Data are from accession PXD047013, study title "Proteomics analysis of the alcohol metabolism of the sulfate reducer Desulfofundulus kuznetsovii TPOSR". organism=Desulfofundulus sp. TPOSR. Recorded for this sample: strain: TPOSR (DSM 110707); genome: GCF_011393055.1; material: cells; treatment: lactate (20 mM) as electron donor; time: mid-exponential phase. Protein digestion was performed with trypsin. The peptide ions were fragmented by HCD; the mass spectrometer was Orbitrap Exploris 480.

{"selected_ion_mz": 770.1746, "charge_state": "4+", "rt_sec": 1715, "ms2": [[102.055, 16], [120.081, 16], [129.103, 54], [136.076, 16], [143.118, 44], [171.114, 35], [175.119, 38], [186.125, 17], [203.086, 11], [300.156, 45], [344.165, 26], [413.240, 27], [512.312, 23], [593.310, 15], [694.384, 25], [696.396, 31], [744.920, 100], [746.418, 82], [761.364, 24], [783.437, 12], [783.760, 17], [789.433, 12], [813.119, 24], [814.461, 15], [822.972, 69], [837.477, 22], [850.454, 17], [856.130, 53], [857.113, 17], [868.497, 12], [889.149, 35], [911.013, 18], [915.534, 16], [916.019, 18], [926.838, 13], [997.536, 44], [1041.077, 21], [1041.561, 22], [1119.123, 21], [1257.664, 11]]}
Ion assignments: none made
Ranking: no reliable match
Observed mass: 3076.669 Da